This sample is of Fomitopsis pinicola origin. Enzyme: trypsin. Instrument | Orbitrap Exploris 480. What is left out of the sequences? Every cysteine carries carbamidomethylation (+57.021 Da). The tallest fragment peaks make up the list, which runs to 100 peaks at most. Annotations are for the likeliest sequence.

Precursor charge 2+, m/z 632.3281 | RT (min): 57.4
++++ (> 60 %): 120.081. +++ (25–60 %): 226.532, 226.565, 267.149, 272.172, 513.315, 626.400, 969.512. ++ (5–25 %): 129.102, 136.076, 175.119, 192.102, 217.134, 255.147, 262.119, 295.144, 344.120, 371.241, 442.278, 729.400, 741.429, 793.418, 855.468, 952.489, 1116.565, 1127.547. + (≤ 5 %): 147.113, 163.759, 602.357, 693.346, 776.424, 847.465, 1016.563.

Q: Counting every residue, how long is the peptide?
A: Residues: 11.

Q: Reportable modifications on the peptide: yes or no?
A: None.

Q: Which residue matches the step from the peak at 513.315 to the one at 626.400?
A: Observed difference: 113.085. Matching residue: leucine or isoleucine (L/I). Residue mass: 113.084.

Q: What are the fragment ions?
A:
y1: 175.119
y2: 272.172
y3: 371.241
y4: 442.278
y5: 513.315
y6: 626.400
y7: 741.429
y8: 855.468
y9: 969.512
b2: 295.144
y2-NH3: 255.147
y9-NH3: 952.489
a2: 267.149
int. FN: 262.119
int. NND: 344.120
F immonium: 120.081

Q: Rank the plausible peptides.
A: FFNNDIAAVPR 0.99

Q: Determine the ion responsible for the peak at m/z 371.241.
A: The peak at m/z 371.241 is assigned to y3, which represents the last 3 residues (VPR), charge 1+.

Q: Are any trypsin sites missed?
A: None present.

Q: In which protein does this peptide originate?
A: Glucosamine-6-phosphate isomerase (DAEQUDRAFT_747504, A0A165LE40, Daedalea quercina), residues 173 to 183; number of other genes with the same peptide: 1.